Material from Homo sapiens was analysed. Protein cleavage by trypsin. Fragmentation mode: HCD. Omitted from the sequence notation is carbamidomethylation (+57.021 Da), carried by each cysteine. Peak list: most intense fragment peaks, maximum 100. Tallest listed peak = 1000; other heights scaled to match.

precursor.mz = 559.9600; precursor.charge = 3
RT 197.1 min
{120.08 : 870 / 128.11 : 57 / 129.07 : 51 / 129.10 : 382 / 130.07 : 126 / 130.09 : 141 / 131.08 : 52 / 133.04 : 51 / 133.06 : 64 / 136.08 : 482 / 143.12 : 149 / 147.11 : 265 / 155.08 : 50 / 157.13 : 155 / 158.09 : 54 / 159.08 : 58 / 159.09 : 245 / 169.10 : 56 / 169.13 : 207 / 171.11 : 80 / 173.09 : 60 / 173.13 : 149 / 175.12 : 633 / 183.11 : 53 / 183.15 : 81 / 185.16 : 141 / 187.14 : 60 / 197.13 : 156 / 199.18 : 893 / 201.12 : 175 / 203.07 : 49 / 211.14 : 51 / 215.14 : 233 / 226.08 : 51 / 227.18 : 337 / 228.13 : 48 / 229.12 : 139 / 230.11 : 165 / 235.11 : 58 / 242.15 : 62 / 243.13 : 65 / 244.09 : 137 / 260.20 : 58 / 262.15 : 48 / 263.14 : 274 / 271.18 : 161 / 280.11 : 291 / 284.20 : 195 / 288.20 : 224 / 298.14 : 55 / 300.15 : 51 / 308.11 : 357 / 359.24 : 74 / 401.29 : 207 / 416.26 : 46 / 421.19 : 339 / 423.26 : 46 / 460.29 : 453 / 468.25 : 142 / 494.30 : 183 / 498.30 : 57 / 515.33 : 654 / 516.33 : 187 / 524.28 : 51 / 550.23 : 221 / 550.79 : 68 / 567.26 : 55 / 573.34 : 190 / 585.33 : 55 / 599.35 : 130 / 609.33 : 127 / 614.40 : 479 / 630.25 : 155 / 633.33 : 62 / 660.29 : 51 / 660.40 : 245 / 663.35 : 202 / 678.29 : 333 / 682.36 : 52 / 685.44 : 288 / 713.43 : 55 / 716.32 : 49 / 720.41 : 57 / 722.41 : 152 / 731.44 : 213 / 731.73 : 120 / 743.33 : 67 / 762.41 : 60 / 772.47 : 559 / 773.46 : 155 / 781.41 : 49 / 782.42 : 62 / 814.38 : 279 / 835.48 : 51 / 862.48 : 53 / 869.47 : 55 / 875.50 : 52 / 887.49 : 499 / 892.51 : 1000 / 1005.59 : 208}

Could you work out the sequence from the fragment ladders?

Given a precursor m/z of 559.9600 and a charge of 3+, the neutral mass equals 1676.858 Da.

y series, read from the C-terminus, starting from water plus a proton (19.018):
y1 175.12: +156.10 = R
y2 288.20: +113.08 = L/I
y3 401.29: +113.09 = L/I
y4 515.33: +114.04 = N
y5 614.40: +99.07 = V
y6 685.44: +71.04 = A
y7 772.47: +87.03 = S
y8 887.49: +115.02 = D
Going from the last y ion to the whole peptide (MH+): 790.38 = a stretch that the mass alone does not identify

b ladder from the N-terminus, baseline proton = 1.007:
b2 308.11: +307.10 = tentatively C(+57.02) + F, order unknown
b3 421.19: +113.08 = L/I
b4 550.23: +129.04 = E
b5 678.29: +128.06 = Q

Given the precursor mass, the b ion at 678.29 and the y ion at 887.49 break bonds that are 113.09 apart: L/I

Partial sequence: [307.10]LEQLDSAVNLLR. Leu and Ile weigh the same, so both are written L.

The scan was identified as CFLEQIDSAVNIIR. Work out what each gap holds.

C[Carbamidomethyl]F accounts for the 307.10 gap (calc. 307.099).
Its calculated mass is 1676.856 Da, and the precursor gives 1676.858.

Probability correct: 99%
Annotation: 120.08 is F immonium; 133.04 is a1+; 158.09 is y1-NH3+; 175.12 is y1+; 271.18 is y2-NH3+; 280.11 is a2+; 288.20 is y2+; 308.11 is b2+; 401.29 is y3+; 421.19 is b3+; 498.30 is y4-NH3+; 515.33 is y4+; 550.23 is b4+; 614.40 is y5+; 660.29 is b5-H2O+; 678.29 is b5+; 685.44 is y6+; 772.47 is y7+; 869.47 is y8-H2O+; 887.49 is y8+